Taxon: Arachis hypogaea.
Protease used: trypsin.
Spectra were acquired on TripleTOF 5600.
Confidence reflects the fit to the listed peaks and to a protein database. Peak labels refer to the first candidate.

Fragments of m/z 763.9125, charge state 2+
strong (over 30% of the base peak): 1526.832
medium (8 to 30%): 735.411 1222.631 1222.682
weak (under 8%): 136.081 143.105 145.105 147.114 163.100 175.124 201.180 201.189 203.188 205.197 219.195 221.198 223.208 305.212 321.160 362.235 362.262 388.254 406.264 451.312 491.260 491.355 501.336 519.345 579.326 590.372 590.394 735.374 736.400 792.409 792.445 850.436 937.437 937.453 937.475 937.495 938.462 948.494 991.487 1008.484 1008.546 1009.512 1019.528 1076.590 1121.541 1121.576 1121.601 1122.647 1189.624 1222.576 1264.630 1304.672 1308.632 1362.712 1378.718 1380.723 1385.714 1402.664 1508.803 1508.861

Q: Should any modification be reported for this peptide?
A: Yes. Reportable: an iTRAQ 8-plex tag on the N-terminus.

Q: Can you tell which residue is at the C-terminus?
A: Arginine [R].

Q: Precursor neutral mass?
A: Applying (m/z − 1.00728) × 2 yields 1525.810 Da.

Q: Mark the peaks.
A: y5 = 579.326; y7 +GV = 735.411; y8 +D = 850.436; y9 +S = 937.475; y11 +LA = 1121.601; b1 +(itraq8)-T = 406.264; b2 +L = 519.345; b3 +A = 590.372; b5 +SD = 792.445; b9 = 1076.590; y2-NH3 = 321.160; y4-NH3 = 491.260; y10-NH3 = 991.487; b2-H2O = 501.336; a2 = 491.355; whole tag = 305.212

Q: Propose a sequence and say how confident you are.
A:
1. (itraq8)-TLASDGVAGLYR, 0.99

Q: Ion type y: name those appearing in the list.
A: y5, y7, y8, y9 and y11.

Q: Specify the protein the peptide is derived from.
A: ADP,ATP carrier protein (Ahy_A08g040348, A0A445BYZ0), residues 552 to 563; number of other genes with the same peptide: 1.

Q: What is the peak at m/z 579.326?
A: What appears at m/z 579.326 is y5, namely the last 5 residues (AGLYR), charge 1+.